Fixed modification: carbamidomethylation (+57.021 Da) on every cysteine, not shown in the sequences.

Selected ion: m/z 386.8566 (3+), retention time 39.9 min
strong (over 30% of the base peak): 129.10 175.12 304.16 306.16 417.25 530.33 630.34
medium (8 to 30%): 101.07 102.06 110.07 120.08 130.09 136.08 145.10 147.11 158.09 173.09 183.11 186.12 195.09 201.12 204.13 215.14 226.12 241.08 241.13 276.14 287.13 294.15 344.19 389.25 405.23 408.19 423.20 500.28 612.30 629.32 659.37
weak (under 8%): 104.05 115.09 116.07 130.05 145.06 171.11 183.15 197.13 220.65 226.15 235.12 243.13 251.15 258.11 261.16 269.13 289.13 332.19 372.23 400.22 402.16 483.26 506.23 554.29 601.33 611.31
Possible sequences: {"HGVETNLGM[+15.9949]GK": "very strong"}
Mods: oxidation on M9
Chemical formula: C47H79N15O17S
Calculated monoisotopic mass: 1157.5499 Da
Precursor error: -1.7 ppm
Share of listed intensity explained: 30%
Bonds covered: 6 of 10
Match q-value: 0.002
Protein match: Malate dehydrogenase (DPMN_015917, A0A9D4S426)
Location: 297-307
Stretches of unproven order: H1-G2, T5-L7, G8-M9
Fragment ions:
- imm E, 102.06
- imm M, 104.05
- imm H, 110.07
- y(1)-H2O, 129.10
- y(1)-NH3, 130.09
- y(1), 147.11
- y(2)-H2O, 186.12
- b(2), 195.09
- y(2), 204.13
- b(3)-H2O, 276.14
- b(3), 294.15
- y(4)-CH4SO, 344.19
- y(4), 408.19
- b(4), 423.20
- b(5)-H2O, 506.23

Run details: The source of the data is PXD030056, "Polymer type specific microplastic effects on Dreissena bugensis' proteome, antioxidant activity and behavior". The sample was obtained from Dreissena rostriformis bugensis. The sample was digested using trypsin. For these measurements the instrument was Q Exactive HF-X.